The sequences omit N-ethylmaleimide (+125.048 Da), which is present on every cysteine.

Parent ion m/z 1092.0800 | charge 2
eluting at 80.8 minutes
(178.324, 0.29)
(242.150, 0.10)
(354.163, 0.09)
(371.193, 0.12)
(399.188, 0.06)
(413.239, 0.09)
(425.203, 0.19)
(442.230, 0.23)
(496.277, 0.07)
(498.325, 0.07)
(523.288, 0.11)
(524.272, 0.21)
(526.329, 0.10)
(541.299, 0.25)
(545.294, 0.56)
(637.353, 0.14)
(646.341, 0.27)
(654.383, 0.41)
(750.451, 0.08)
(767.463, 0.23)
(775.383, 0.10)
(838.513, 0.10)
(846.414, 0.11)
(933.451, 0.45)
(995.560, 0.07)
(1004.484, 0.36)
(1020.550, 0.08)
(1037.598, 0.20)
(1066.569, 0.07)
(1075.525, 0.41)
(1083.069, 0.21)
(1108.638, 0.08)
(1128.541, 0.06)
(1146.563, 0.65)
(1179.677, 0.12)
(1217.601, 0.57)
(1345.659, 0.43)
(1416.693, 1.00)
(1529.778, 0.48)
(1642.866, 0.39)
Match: QLEAVLIAQAAAASAETPTEAK
Probability correct: 99%
Alternatives: none
Modifications: none; Elemental formula: C94H159N25O34; Calculated monoisotopic mass: 2182.1481 Da; Mass error: -1.2 ppm; Cleavages seen: 16 of 21; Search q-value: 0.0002; Residues the ladder does not order: Q1-L2, P18-K22
Peak labels: 545.294 is y5, 646.341 is y6, 775.383 is y7, 846.414 is y8, 933.451 is y9, 1004.484 is y10, 1075.525 is y11, 1146.563 is y12, 1217.601 is y13, 1345.659 is y14, 1416.693 is y15, 1529.778 is y16, 1642.866 is y17, 242.150 is b2, 371.193 is b3, 442.230 is b4, 541.299 is b5, 654.383 is b6, 767.463 is b7, 1037.598 is b10, 1108.638 is b11, 1179.677 is b12, 354.163 is b3-NH3, 425.203 is b4-NH3, 523.288 is b5-H2O, 524.272 is b5-NH3, 637.353 is b6-NH3, 1083.069 is precursor-H2O 2+, 399.188 is int(AETP), 413.239 is int(LEAV)

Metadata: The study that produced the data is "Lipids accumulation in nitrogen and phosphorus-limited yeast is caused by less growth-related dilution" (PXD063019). Species in the dataset: Yarrowia lipolytica and Rhodotorula toruloides. Experimental condition: strain: IFO0880; material: cells; method: label-free data-dependent acquisition, Orbitrap Fusion Lumos. Protease used: trypsin. Fragmentation technique: HCD.